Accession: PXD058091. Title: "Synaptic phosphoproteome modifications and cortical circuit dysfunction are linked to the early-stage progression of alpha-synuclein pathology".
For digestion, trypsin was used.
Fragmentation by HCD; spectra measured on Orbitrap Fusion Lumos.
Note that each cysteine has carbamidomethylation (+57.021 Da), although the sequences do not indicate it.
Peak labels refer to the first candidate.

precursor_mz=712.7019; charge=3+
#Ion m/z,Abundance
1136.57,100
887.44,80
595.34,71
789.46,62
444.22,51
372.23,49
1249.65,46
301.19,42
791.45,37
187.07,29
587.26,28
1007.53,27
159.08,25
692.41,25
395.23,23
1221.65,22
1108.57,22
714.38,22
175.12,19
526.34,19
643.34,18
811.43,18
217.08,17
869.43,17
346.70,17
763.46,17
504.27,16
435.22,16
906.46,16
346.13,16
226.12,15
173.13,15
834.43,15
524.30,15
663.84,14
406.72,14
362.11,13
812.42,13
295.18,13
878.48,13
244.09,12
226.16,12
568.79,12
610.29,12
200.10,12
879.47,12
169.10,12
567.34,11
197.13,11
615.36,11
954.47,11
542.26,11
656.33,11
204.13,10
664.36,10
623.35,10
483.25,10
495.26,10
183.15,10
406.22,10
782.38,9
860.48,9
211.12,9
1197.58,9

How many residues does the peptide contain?
20 amino acid residues.

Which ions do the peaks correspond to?
* 204.13 = y2
* 301.19 = y3
* 526.34 = y5
* 887.44 = y8
* 444.22 = y8^2+
* 906.46 = y17^2+
* 524.30 = b5
* 595.34 = b6
* 346.70 = b7^2+
* 791.45 = b8
* 878.48 = b9
* 1007.53 = b10
* 504.27 = b10^2+
* 1136.57 = b11
* 568.79 = b11^2+
* 1249.65 = b12
* 692.41 = y7-H3PO4
* 789.46 = y8-H3PO4
* 869.43 = y8-H2O
* 395.23 = y8-H3PO4^2+
* 435.22 = y8-H2O^2+
* 211.12 = b2-NH3
* 860.48 = b9-H2O
* 495.26 = b10-H2O^2+
* 567.34 = a6
* 763.46 = a8
* 1221.65 = a12
* 169.10 = internal PA
* 197.13 = internal PV
* 200.10 = internal AQ
* 217.08 = internal SE
* 226.16 = internal PK
* 346.13 = internal SEE
* 362.11 = internal PPS[+79.9663]
* 587.26 = internal PPS[+79.9663]PK

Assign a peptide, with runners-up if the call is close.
{"ARPAQAPVSEELPPS[+79.9663]PKPGK": "99%"}

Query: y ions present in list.
y2, y3, y5, y8 and y17.

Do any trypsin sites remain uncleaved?
No missed cleavages.

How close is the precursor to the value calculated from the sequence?
Theoretical m/z 712.6998; mass error +2.9 ppm.